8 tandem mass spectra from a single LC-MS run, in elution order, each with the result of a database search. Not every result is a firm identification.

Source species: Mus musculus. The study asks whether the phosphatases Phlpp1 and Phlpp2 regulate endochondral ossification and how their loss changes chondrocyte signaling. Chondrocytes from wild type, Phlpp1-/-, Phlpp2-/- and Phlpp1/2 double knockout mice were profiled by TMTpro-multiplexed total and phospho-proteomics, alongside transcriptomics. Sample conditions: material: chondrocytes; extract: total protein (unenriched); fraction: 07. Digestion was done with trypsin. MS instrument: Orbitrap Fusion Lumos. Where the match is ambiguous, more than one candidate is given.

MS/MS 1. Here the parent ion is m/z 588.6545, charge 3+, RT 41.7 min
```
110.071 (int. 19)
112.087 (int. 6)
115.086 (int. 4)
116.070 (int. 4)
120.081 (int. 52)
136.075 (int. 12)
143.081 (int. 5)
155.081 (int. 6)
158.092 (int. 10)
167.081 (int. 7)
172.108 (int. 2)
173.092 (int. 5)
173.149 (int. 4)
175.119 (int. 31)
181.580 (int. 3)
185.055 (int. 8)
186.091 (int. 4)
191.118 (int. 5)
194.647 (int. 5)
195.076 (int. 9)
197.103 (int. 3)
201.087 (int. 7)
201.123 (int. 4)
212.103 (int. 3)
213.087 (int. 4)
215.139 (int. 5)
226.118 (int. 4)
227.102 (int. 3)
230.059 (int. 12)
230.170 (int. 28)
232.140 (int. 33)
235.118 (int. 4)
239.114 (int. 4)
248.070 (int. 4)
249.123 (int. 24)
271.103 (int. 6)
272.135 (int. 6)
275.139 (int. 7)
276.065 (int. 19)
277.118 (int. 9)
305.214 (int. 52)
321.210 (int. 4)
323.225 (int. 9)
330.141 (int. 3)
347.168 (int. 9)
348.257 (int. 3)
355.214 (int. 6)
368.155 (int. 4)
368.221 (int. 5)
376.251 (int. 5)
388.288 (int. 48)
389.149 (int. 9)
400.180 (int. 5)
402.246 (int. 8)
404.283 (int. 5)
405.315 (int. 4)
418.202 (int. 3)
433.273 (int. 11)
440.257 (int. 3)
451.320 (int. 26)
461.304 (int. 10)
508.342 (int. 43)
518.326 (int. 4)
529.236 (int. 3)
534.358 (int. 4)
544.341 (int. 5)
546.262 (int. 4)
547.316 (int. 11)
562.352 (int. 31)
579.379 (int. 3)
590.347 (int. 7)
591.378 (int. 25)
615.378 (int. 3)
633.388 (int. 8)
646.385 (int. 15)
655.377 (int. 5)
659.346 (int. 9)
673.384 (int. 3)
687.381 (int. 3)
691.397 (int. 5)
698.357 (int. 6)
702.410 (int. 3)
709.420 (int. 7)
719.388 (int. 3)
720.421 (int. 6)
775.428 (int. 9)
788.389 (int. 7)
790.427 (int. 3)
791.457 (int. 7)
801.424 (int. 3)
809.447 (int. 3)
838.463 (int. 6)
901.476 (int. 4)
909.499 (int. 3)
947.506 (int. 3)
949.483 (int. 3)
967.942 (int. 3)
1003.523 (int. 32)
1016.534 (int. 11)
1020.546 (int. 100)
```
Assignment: FEK(+304.21)EAAEM(+15.99)GK(+304.21)
Match confidence: more likely than not
Could also be: nothing close
Fragment ions: 120.081 (F immonium), 305.214 (intact tag), 508.342 (y2), 451.320 (y1), 591.378 (y3-CH4SO), 249.123 (a2), 277.118 (b2), 709.420 (b3), 791.457 (y5-CH4SO), 355.214 (b3++), 720.421 (y4-CH4SO), 838.463 (b4), 655.377 (y3), 909.499 (b5)

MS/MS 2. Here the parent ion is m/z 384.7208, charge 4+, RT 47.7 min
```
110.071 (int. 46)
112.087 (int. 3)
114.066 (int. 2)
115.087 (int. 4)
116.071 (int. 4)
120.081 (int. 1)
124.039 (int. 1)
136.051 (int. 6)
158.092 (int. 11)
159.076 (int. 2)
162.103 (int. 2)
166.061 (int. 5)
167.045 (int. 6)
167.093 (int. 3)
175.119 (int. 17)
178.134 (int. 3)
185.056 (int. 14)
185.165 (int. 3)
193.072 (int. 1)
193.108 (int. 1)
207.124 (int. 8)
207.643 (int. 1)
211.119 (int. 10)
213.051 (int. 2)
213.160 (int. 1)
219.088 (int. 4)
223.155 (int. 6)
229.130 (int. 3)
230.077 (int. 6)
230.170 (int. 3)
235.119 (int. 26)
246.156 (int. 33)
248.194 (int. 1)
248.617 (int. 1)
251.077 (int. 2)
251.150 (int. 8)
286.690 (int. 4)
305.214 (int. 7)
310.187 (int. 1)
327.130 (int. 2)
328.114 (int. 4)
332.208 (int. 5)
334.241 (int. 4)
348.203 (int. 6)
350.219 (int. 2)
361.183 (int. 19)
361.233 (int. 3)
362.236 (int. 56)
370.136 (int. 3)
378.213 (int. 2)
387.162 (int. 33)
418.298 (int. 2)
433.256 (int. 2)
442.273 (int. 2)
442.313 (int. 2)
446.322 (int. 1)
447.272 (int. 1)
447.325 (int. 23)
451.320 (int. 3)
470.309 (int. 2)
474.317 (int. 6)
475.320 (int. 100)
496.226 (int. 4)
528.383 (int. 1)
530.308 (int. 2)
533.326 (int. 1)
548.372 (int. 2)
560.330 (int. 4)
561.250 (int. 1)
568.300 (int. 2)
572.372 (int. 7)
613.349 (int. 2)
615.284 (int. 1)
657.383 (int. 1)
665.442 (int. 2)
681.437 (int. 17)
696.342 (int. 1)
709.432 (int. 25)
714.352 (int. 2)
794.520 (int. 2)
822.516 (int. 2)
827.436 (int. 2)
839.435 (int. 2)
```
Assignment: (+304.21)-GIPHLVTH(+15.99)DAR
Match confidence: more likely than not
Could also be: nothing close
Fragment ions: 475.320 (b2), 362.236 (b1), 110.071 (H immonium), 246.156 (y2), 235.119 (internal PH), 709.432 (b4), 447.325 (a2), 361.183 (y3), 681.437 (a4), 175.119 (y1), 158.092 (y1-NH3), 207.124 (internal PH-CO), 251.150 (internal HL), 305.214 (intact tag), 572.372 (b3), 223.155 (internal HL-CO), 348.203 (internal IPH), 334.241 (a1), 496.226 (y4-H2O), 185.165 (internal LV-CO), 112.087 (R-NH3 immonium), 229.130 (y2-NH3), 370.136 (internal TH(+15.99)D), 350.219 (internal HLV), 714.352 (y6), 827.436 (y7), 822.516 (b5), 794.520 (a5), 615.284 (y5), 213.160 (internal LV), 447.272 (internal PHLV), 696.342 (y6-H2O), 248.617 (y4-H2O++)

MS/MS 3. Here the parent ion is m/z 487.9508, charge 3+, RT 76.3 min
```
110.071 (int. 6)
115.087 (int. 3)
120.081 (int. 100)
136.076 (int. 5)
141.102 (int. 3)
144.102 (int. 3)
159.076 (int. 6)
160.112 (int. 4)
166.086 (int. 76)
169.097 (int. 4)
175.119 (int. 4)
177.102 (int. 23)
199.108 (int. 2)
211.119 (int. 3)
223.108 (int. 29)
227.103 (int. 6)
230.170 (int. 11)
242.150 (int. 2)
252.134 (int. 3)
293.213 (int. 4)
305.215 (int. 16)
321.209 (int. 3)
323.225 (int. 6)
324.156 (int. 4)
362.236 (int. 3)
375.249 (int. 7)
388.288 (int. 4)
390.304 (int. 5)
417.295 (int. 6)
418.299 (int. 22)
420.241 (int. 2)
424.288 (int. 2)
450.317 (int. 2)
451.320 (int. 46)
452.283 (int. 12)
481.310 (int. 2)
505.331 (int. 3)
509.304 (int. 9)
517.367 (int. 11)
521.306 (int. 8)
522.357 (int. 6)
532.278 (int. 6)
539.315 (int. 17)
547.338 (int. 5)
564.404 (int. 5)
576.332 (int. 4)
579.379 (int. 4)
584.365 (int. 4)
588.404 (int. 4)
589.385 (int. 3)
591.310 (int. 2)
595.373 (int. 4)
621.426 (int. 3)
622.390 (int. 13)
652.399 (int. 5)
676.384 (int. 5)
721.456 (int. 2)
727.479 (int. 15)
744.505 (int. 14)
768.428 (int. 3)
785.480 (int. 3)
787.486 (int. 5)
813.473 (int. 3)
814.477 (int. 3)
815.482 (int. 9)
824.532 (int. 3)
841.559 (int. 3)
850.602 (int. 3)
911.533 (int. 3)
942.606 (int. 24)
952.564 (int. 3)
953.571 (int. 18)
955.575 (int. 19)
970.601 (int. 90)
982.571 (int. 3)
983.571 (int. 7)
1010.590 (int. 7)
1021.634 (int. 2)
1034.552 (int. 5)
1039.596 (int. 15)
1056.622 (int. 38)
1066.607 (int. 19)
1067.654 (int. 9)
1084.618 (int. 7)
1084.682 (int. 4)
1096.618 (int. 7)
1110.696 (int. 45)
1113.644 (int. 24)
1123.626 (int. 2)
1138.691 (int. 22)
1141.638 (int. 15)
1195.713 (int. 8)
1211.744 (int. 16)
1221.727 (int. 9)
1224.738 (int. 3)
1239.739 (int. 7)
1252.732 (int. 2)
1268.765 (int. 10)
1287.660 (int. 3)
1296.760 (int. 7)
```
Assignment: (+304.21)-LVARPEPATGF
Match confidence: almost certain
Could also be: nothing close
From protein: Fascin (Fscn1, Q61553)
Protein positions: 202-212
Residues whose order the peaks leave open: none
Fragment ions: 120.081 (F immonium), 970.601 (b6), 166.086 (y1), 1110.696 (a8), 223.108 (y2), 942.606 (a6), 418.299 (b1), 1138.691 (b8), 953.571 (b6-NH3), 1211.744 (a9), 305.215 (intact tag), 727.479 (b4-NH3), 744.505 (b4), 517.367 (b2), 1268.765 (a10), 1067.654 (b7), 1221.727 (b9-H2O), 1296.760 (b10), 1239.739 (b9), 159.076 (internal TG), 227.103 (internal PE), 390.304 (a1), 169.097 (internal PA), 324.156 (y3), 588.404 (b3), 824.532 (b5-NH3), 141.102 (internal PA-CO), 841.559 (b5), 199.108 (internal PE-CO)

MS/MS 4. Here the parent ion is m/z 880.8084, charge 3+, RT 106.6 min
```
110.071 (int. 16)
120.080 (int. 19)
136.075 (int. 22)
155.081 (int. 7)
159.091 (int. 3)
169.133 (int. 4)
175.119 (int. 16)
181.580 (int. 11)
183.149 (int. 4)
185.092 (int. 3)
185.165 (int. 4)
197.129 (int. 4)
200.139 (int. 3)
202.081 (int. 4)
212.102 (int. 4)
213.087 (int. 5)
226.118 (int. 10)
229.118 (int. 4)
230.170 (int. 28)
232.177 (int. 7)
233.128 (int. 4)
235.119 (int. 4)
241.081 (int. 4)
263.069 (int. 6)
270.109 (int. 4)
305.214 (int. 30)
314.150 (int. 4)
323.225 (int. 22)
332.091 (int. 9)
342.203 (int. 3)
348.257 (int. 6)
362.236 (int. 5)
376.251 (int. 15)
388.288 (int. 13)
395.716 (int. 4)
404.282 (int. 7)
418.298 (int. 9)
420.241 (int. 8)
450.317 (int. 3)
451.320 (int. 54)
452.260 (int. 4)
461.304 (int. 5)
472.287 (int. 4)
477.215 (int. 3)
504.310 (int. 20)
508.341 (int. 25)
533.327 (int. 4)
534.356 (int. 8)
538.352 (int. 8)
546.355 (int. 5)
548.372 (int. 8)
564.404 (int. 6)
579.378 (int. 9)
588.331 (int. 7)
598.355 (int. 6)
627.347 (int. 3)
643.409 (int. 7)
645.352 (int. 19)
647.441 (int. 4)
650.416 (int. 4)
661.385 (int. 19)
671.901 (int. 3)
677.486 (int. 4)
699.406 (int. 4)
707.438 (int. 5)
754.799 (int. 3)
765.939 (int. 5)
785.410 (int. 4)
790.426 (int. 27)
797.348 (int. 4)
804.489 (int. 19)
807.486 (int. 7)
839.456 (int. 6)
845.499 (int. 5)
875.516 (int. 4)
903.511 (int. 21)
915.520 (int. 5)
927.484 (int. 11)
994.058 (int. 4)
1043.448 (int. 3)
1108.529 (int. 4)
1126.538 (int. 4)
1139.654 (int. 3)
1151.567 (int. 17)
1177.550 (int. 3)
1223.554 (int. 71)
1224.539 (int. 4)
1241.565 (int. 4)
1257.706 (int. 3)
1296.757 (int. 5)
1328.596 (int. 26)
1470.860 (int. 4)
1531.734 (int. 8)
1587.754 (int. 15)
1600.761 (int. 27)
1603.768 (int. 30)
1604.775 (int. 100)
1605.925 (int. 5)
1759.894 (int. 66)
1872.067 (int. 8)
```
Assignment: (+304.21)-DLQEIM(+15.99)DSLVLEEPGAAGK(+304.21) at M+1
Match confidence: almost certain
Could also be: nothing close
From protein: Pleckstrin homology-like domain family B member 1 (Phldb1, Q6PDH0)
Protein positions: 196-214
Residues whose order the peaks leave open: M6-V10, L11-E13
Fragment ions: 451.320 (y1), 305.214 (intact tag), 790.426 (b4), 508.341 (y2), 903.511 (b5), 804.489 (y6), 661.385 (b3), 579.378 (y3), 420.241 (b1), 588.331 (y9++), 915.520 (y7-H2O), 707.438 (y5), 650.416 (y4), 875.516 (a5), 533.327 (b2), 1257.706 (y10-NH3)

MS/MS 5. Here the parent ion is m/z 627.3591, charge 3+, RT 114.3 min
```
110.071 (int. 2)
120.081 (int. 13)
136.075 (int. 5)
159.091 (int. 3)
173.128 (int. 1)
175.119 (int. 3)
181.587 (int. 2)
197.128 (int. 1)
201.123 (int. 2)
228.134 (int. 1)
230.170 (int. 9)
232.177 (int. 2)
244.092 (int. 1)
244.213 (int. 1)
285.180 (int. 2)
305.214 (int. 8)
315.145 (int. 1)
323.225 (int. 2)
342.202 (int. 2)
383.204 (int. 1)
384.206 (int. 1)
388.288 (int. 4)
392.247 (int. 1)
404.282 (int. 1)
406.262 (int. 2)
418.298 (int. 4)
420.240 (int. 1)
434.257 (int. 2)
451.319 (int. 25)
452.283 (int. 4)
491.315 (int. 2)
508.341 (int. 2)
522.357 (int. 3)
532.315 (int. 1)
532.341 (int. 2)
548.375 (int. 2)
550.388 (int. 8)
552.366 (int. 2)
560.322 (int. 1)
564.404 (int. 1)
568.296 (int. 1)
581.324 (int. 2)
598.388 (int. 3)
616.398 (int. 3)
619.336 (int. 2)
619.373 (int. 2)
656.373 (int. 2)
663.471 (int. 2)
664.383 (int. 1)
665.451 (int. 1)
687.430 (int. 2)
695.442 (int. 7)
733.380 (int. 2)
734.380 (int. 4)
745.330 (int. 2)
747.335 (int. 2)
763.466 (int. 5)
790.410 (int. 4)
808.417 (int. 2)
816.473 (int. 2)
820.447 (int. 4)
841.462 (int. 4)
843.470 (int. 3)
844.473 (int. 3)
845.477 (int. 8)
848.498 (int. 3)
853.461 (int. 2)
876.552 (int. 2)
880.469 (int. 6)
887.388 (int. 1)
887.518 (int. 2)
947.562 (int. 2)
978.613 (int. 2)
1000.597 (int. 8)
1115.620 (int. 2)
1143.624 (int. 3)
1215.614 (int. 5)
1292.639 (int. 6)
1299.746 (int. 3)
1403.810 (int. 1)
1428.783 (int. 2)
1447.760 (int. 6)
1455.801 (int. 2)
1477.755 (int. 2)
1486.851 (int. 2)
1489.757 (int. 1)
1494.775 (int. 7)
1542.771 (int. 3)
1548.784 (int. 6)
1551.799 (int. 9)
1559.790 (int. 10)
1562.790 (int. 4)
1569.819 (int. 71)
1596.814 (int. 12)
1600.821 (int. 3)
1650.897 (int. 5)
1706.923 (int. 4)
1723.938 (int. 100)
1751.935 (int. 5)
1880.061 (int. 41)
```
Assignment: (+304.21)-FEALDLAELTK(+304.21) + a sodium ion in place of a proton (+21.982 Da) (site open)
Match confidence: about even
Could also be: nothing close
Fragment ions: 1880.061 (precursor), 451.319 (y1), 120.081 (F immonium), 305.214 (intact tag), 1000.597 (y6), 880.469 (b5), 1215.614 (b8), 452.283 (b1), 1299.746 (y9), 552.366 (y2), 816.473 (y4), 581.324 (b2), 1115.620 (y7), 1428.783 (y10), 887.518 (y5), 665.451 (y3)

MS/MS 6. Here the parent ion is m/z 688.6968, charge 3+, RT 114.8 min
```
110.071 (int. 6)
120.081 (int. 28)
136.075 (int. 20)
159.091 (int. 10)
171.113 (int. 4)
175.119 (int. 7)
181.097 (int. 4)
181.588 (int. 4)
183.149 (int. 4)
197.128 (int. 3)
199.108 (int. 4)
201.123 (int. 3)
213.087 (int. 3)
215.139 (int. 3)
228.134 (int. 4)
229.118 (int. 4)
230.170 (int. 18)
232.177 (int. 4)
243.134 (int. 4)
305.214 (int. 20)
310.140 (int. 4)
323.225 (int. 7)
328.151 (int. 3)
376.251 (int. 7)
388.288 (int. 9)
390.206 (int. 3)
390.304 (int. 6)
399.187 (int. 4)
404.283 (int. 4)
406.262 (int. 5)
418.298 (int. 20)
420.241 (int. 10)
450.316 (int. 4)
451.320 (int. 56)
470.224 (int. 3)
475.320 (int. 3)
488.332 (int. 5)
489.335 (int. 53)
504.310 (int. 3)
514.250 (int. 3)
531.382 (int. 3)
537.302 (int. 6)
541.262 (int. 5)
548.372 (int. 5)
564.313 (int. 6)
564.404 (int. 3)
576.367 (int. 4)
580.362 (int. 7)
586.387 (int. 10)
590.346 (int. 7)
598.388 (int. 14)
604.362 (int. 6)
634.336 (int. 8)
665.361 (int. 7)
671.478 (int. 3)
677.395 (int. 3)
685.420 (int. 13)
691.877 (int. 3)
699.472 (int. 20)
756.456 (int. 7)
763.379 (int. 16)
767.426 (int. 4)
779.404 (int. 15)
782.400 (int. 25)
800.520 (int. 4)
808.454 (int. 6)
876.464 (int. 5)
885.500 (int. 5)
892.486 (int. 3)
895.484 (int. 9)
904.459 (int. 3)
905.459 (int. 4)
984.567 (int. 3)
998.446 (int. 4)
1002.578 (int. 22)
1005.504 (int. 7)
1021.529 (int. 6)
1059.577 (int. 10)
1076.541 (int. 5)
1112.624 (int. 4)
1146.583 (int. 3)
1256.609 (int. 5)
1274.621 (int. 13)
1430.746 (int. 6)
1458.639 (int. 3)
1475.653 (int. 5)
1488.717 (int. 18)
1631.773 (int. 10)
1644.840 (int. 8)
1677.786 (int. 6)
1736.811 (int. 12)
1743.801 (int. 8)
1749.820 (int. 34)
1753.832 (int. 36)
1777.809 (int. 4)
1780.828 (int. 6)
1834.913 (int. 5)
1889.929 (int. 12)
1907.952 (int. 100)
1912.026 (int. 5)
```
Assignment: (+304.21)-DVDEIEAWISEK(+304.21) plus a sodium ion in place of a proton (+21.982 Da), site not determined
Match confidence: about even
Could also be: nothing close
Fragment ions: 451.320 (y1), 305.214 (intact tag), 763.379 (b4), 159.091 (W immonium), 1059.577 (y6), 420.241 (b1), 634.336 (b3), 1644.840 (y11), 1005.504 (b6), 1430.746 (y9), 876.464 (b5), 1076.541 (b7)

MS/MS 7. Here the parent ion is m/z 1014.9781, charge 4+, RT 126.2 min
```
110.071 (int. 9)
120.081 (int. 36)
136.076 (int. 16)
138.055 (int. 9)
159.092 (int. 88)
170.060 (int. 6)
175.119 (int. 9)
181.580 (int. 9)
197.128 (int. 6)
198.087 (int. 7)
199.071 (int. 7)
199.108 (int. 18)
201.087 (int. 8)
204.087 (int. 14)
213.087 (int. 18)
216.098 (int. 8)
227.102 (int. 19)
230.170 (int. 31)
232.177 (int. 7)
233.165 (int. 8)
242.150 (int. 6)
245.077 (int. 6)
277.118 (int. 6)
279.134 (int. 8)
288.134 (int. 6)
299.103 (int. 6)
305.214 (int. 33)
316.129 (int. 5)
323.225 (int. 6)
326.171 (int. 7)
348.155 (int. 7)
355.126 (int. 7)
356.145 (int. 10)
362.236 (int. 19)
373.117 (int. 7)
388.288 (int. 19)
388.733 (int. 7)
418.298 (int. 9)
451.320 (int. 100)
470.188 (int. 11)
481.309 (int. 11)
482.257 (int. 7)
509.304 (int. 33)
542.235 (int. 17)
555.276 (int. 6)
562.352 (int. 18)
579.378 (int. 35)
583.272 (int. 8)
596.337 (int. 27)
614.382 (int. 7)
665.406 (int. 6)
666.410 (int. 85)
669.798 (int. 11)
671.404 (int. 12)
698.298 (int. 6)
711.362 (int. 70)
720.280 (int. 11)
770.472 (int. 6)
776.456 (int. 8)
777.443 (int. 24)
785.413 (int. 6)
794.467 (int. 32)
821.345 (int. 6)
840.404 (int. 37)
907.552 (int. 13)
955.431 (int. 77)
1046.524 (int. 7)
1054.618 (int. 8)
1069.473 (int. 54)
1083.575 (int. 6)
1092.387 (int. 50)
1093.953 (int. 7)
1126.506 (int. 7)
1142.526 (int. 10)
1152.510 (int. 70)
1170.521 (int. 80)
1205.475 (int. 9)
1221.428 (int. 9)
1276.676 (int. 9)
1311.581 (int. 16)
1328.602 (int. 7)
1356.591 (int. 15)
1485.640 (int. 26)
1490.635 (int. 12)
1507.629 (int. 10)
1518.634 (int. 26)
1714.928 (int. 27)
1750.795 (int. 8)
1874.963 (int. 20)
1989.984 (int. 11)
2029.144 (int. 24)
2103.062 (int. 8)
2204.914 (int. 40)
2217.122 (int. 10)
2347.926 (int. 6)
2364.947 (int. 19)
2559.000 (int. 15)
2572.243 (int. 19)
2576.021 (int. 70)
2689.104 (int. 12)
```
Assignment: (+304.21)-GFSDEDNTWEPEENLDC(+57.02)PDLIAEFLQSQK(+304.21) + a sodium ion in place of a proton (+21.982 Da) (site open)
Match confidence: highly likely
Could also be: nothing close
From protein: Chromobox protein homolog 1 (Cbx1, P83917)
Protein positions: 44-72
Fragment ions: 451.320 (y1), 159.092 (W immonium), 666.410 (y3), 1170.521 (b8), 955.431 (b6), 711.362 (b4), 1152.510 (b8-H2O), 1069.473 (b7), 840.404 (b5), 120.081 (F immonium), 579.378 (y2), 509.304 (b2), 305.214 (intact tag), 794.467 (y4), 596.337 (b3), 1714.928 (y12), 1485.640 (b10), 777.443 (y4-NH3), 1874.963 (y13), 227.102 (internal EP), 362.236 (b1), 2572.243 (y19), 562.352 (y2-NH3), 199.108 (internal EP-CO), 213.087 (internal PD), 1356.591 (b9), 907.552 (y5), 470.188 (internal PEEN), 1989.984 (y14), 481.309 (a2), 356.145 (internal EPE), 2217.122 (y16), 1142.526 (a8), 1276.676 (y8), 216.098 (internal NT), 776.456 (y4-H2O), 2103.062 (y15), 583.272 (internal PEENL), 1054.618 (y6), 326.171 (internal PDL), 198.087 (internal NT-H2O), 1328.602 (a9), 388.733 (y4-H2O++), 373.117 (internal DC(+57.02)P), 242.150 (internal LQ), 288.134 (internal TW), 698.298 (internal PEENLD), 245.077 (internal DE), 316.129 (internal WE)

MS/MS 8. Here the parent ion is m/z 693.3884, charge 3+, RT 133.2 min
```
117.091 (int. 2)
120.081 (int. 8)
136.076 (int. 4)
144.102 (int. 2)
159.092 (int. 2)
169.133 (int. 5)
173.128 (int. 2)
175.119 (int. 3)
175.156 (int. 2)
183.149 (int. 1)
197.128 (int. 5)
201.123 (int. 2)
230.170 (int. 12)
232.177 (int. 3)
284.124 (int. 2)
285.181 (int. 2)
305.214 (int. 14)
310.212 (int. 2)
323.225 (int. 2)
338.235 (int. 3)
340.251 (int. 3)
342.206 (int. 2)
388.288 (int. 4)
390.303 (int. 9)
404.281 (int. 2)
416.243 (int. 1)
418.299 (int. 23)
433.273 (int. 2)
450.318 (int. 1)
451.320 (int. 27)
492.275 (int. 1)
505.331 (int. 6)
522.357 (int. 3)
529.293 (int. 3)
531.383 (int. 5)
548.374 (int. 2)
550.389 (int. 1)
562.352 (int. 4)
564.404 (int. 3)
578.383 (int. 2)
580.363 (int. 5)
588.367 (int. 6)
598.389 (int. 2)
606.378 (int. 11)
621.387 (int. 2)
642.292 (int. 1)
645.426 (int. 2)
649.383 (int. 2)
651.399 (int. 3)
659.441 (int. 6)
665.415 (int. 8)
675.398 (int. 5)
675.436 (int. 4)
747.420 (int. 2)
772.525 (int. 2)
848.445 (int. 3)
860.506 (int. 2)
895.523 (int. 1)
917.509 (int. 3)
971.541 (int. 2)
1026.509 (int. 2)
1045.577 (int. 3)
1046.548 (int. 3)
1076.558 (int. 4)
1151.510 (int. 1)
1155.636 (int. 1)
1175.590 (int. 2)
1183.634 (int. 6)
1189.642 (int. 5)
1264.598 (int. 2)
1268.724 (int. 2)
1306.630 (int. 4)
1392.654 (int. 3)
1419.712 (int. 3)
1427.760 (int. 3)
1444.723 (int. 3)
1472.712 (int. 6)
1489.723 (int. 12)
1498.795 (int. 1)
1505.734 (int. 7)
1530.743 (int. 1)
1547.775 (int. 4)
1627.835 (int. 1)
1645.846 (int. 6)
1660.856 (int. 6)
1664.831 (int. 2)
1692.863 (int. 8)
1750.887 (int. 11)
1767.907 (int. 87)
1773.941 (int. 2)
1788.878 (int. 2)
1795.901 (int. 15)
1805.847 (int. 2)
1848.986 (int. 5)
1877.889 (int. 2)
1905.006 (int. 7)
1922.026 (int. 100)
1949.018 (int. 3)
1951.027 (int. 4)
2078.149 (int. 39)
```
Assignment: (+304.21)-LIQLMEEIMAEK(+304.21), carrying a sodium ion in place of a proton (+21.982 Da) at an undetermined site
Match confidence: highly likely
Could also be: nothing close
From protein: Probable ATP-dependent RNA helicase DDX17 (Ddx17, Q501J6)
Protein positions: 327-338
Fragment ions: 2078.149 (precursor), 451.320 (y1), 418.299 (b1), 305.214 (intact tag), 390.303 (a1), 659.441 (b3), 1183.634 (b7), 1660.856 (y11), 531.383 (b2), 580.363 (y2), 1547.775 (y10), 562.352 (y2-H2O), 1306.630 (y8), 1046.548 (y6), 651.399 (y3), 1419.712 (y9), 1427.760 (b9), 1175.590 (y7), 772.525 (b4), 1530.743 (y10-NH3), 1627.835 (b11), 895.523 (y5), 1498.795 (b10), 1155.636 (a7)